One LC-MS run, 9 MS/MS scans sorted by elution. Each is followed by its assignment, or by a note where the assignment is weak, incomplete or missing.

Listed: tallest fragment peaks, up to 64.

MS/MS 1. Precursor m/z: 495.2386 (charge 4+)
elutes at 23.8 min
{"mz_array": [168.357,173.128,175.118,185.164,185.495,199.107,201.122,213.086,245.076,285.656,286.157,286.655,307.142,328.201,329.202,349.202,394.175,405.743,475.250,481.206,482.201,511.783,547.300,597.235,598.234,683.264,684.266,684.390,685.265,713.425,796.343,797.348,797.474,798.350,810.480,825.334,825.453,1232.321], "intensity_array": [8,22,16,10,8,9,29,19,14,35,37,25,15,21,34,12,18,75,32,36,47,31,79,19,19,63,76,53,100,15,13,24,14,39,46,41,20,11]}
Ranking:
1. HTQDVDEMPDPEAPIKR, probability 0.90
Precursor mass error: -0.5 ppm | Matched intensity: 23% | Observed mass: 1976.925 Da
Fragment ions: 175.118: y(1) | 713.425: y(6) | 810.480: y(7) | 405.743: y(7)++ | 511.783: y(9)++ | 482.201: b(4) | 825.334: b(7)

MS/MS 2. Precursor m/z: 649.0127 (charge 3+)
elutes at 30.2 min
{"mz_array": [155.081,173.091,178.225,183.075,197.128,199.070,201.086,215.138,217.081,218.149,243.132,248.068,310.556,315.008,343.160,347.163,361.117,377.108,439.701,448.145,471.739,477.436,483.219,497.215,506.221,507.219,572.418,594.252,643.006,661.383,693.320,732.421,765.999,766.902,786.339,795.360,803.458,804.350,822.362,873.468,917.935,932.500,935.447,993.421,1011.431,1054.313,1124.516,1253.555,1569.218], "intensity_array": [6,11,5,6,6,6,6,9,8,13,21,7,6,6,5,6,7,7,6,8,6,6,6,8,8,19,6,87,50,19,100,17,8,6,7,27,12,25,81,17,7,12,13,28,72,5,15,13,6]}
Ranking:
1. EAADDAKAKLEAAGASVTVK, probability 0.90
Precursor mass error: -0.1 ppm | Matched intensity: 17% | Observed mass: 1944.016 Da
Fragment ions: 661.383: y(7) | 732.421: y(8) | 803.458: y(9) | 932.500: y(10) | 201.086: b(2) | 215.138: y(4)-NH3++ | 183.075: b(2)-H2O | 173.091: a(2) | 643.006: parent-H2O+++

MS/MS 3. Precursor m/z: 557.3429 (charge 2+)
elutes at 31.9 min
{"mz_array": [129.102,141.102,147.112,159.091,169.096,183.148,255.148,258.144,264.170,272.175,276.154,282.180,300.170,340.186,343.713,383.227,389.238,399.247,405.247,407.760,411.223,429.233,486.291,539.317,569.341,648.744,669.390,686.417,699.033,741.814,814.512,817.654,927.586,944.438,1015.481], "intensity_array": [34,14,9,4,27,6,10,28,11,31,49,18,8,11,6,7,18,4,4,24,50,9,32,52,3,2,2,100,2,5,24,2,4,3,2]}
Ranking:
1. WLKPILSTR, probability 0.90
Precursor mass error: +0.6 ppm | Matched intensity: 33% | Observed mass: 1112.671 Da
Fragment ions: 686.417: y(6) | 343.713: y(6)++ | 814.512: y(7) | 407.760: y(7)++ | 300.170: b(2) | 669.390: y(6)-NH3 | 399.247: y(7)-NH3++ | 272.175: a(2) | 159.091: imm W

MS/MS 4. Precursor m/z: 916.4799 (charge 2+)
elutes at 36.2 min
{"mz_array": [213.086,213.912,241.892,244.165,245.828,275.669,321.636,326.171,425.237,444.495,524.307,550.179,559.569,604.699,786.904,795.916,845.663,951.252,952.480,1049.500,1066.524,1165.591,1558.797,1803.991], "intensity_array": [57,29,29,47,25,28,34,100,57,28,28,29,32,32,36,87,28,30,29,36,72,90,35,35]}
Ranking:
1. LEPDLVVNTGDNLAHPK, probability 0.90
Precursor mass error: -1.3 ppm | Matched intensity: 48% | Observed mass: 1830.945 Da
Fragment ions: 244.165: y(2) | 952.480: y(9) | 1066.524: y(10) | 1165.591: y(11) | 1049.500: y(10)-NH3 | 786.904: y(15)-NH3++ | 326.171: PDL internal | 425.237: PDLV internal | 524.307: PDLVV internal

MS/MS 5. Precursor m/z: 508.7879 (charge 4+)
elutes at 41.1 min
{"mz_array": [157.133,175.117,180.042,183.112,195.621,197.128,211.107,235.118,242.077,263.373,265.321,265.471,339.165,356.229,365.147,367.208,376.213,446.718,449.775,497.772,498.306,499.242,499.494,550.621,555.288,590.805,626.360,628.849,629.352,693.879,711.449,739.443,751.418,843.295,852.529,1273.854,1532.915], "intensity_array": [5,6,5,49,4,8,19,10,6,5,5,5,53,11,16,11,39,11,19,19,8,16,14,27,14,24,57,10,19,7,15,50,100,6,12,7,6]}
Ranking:
1. LRVEQLLADSGVPHTIQR, probability 0.90
Precursor mass error: -0.0 ppm | Matched intensity: 53% | Observed mass: 2031.122 Da
Fragment ions: 175.117: y(1) | 751.418: y(6) | 376.213: y(6)++ | 497.772: y(9)++ | 555.288: y(10)++ | 590.805: y(11)++ | 498.306: b(4) | 626.360: b(5) | 739.443: b(6) | 852.529: b(7) | 367.208: y(6)-H2O++ | 711.449: a(6) | 197.128: VP internal | 235.118: PH internal

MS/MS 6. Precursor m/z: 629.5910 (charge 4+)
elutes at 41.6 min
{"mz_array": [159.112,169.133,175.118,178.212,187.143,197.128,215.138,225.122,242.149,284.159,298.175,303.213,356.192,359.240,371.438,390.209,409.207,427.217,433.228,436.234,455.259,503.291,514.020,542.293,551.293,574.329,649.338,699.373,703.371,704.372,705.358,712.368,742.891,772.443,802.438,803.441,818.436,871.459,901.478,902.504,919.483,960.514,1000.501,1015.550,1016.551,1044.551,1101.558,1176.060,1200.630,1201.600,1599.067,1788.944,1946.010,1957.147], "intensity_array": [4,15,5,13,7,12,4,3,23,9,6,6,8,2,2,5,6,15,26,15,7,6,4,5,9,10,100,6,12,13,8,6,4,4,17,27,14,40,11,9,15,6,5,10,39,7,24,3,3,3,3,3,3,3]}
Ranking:
1. AGYDKGILTISVPVTEPEAAAEKR, probability 0.98
Precursor mass error: +0.8 ppm | Matched intensity: 60% | Observed mass: 2514.335 Da
Fragment ions: 175.118: y(1) | 303.213: y(2) | 503.291: y(4) | 574.329: y(5) | 871.459: y(8) | 436.234: y(8)++ | 1000.501: y(9) | 1101.558: y(10) | 649.338: y(12)++ | 433.228: y(12)+++ | 705.358: b(7) | 818.436: b(8) | 919.483: b(9) | 901.478: b(9)-H2O | 1015.550: b(10)-NH3 | 551.293: b(11)-H2O++ | 169.133: VP-CO internal | 187.143: LT-CO internal | 197.128: VP internal | 215.138: LT internal | 284.159: SVP internal | 298.175: PVT internal | 427.217: PVTE internal
Looks chimeric with: LQNVVEALTNR (2+), giving 242.149: b(2) | 356.192: b(3) | 390.209: y(3) | 455.259: b(4) | 703.371: y(6) | 802.438: y(7)

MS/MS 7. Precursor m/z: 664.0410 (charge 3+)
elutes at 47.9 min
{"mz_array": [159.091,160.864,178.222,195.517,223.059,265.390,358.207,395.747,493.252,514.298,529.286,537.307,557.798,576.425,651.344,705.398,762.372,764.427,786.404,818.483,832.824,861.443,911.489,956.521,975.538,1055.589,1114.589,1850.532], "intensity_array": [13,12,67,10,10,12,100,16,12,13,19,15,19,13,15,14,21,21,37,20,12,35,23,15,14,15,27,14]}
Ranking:
1. AGGGHLVLISSVLGNTGVPGGK, probability 0.90
Precursor mass error: +0.2 ppm | Matched intensity: 34% | Observed mass: 1989.101 Da
Fragment ions: 358.207: y(4) | 514.298: y(6) | 786.404: y(9) | 493.252: b(6) | 705.398: b(8) | 818.483: b(9) | 537.307: b(12)-H2O++

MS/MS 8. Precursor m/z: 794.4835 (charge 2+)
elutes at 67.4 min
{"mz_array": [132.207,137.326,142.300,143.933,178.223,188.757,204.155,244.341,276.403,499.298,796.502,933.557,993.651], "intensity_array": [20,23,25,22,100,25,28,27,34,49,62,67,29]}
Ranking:
1. LLTDVLHAILPQVR, probability 0.60
Observed mass: 1586.952 Da
Fragment ions: 499.298: y(4) | 796.502: y(7) | 933.557: y(8)

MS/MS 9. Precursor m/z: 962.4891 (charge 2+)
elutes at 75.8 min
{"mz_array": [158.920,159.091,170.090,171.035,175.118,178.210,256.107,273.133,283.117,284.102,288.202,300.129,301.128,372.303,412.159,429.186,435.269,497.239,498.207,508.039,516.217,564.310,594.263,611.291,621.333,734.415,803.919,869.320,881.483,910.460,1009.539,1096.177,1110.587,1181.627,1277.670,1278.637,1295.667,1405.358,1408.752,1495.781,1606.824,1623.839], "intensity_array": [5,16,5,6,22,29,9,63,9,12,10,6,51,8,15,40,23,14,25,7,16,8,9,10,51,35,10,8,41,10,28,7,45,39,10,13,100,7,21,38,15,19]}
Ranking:
1. NWQSINATQFLGEFLR, probability 0.99
Precursor mass error: -0.1 ppm | Matched intensity: 83% | Observed mass: 1922.964 Da
Fragment ions: 175.118: y(1) | 288.202: y(2) | 435.269: y(3) | 564.310: y(4) | 621.333: y(5) | 734.415: y(6) | 881.483: y(7) | 1009.539: y(8) | 1110.587: y(9) | 1181.627: y(10) | 1295.667: y(11) | 1408.752: y(12) | 1495.781: y(13) | 1623.839: y(14) | 301.128: b(2) | 429.186: b(3) | 516.217: b(4) | 1278.637: y(11)-NH3 | 1606.824: y(14)-NH3 | 283.117: b(2)-H2O | 284.102: b(2)-NH3 | 412.159: b(3)-NH3 | 498.207: b(4)-H2O | 611.291: b(5)-H2O | 273.133: a(2) | 159.091: imm W

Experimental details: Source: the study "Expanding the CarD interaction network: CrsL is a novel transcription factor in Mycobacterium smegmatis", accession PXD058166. The biological material was derived from Mycolicibacterium smegmatis. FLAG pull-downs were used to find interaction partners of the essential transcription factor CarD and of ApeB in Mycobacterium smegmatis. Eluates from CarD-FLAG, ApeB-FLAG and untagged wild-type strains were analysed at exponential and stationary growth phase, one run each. Protease for the digest: trypsin. Recorded with HCD fragmentation (instrument: Orbitrap Fusion Lumos).